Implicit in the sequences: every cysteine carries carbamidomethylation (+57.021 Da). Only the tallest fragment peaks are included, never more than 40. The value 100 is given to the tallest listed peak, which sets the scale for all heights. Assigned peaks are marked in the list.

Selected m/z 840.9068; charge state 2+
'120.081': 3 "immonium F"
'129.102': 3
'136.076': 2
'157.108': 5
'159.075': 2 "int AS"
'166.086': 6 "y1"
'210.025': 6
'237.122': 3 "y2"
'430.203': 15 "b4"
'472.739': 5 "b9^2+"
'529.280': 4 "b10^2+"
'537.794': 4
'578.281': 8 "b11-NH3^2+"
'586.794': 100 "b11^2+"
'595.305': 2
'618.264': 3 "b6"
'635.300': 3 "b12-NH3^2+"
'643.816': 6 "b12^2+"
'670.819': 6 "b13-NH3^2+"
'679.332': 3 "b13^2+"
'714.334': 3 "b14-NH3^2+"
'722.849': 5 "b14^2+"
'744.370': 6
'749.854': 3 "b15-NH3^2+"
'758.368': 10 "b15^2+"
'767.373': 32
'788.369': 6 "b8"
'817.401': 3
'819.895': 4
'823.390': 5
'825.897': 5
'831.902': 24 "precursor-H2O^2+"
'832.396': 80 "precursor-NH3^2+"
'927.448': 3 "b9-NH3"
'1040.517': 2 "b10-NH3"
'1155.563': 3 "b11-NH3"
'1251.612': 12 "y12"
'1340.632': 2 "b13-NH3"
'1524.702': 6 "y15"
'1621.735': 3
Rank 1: RSGEGMGIRLDNASAF 99%
Formula: C69H113N23O24S
Monoisotopic mass: 1679.8050 Da
Precursor mass error: -3.5 ppm
Cleavages seen: 11 of 15
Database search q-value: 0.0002
Source protein: Pyruvate carboxylase, mitochondrial (PC, P11498)
Residues: 398-413
Species: Homo sapiens
Residues the ladder does not order: S2-E4, G5-M6, G7-I8

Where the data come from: Sample organism: Homo sapiens. Peptides were generated by digestion with chymotrypsin. Fragmentation by HCD; spectra measured on Q Exactive Plus.